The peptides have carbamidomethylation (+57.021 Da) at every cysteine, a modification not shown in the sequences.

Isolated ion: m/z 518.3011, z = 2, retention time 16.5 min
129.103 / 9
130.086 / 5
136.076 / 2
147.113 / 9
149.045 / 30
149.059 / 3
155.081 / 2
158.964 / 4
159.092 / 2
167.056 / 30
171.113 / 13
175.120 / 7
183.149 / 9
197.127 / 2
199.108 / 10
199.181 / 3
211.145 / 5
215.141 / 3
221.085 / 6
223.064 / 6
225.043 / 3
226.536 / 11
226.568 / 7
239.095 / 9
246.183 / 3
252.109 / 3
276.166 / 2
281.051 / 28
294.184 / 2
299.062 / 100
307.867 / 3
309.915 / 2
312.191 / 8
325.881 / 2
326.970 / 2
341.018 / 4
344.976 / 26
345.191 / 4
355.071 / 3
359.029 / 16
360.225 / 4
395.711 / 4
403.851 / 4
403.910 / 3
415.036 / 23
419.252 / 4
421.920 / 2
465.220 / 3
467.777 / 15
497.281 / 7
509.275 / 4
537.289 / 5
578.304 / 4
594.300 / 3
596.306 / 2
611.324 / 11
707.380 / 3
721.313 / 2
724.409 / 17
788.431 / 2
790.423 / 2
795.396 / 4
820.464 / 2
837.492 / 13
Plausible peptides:
#1 TPLINHNVK (confidence 99%)
Elemental formula: C46H78N14O13; Monoisotopic mass: 1034.5873 Da; Bonds covered: 8 of 8; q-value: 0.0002; Order taken from the database: none
Ions assigned:
129.103 / 9 "y1-H2O+"
130.086 / 5 "y1-NH3+"
136.076 / 2 "none"
147.113 / 9 "y1+"
149.045 / 30 "none"
149.059 / 3 "none"
155.081 / 2 "none"
158.964 / 4 "none"
159.092 / 2 "none"
167.056 / 30 "none"
171.113 / 13 "a2+"
175.120 / 7 "none"
183.149 / 9 "none"
197.127 / 2 "none"
199.108 / 10 "b2+"
199.181 / 3 "none"
211.145 / 5 "none"
215.141 / 3 "none"
221.085 / 6 "none"
223.064 / 6 "none"
225.043 / 3 "none"
226.536 / 11 "none"
226.568 / 7 "none"
239.095 / 9 "none"
246.183 / 3 "y2+"
252.109 / 3 "none"
276.166 / 2 "none"
281.051 / 28 "none"
294.184 / 2 "b3-H2O+"
299.062 / 100 "none"
307.867 / 3 "none"
309.915 / 2 "none"
312.191 / 8 "b3+"
325.881 / 2 "none"
326.970 / 2 "none"
341.018 / 4 "none"
344.976 / 26 "none"
345.191 / 4 "none"
355.071 / 3 "none"
359.029 / 16 "none"
360.225 / 4 "y3+"
395.711 / 4 "b7++"
403.851 / 4 "none"
403.910 / 3 "none"
415.036 / 23 "none"
419.252 / 4 "y7++"
421.920 / 2 "none"
465.220 / 3 "internal NHNV"
467.777 / 15 "y8++"
497.281 / 7 "y4+"
509.275 / 4 "none"
537.289 / 5 "none"
578.304 / 4 "none"
594.300 / 3 "y5-NH3+"
596.306 / 2 "none"
611.324 / 11 "y5+"
707.380 / 3 "y6-NH3+"
721.313 / 2 "none"
724.409 / 17 "y6+"
788.431 / 2 "none"
790.423 / 2 "b7+"
795.396 / 4 "none"
820.464 / 2 "y7-NH3+"
837.492 / 13 "y7+"

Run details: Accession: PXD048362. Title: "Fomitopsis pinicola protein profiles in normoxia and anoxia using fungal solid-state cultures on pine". The sample was prepared from Fomitopsis pinicola. Protein digestion was performed with trypsin. Instrument: Orbitrap Exploris 480.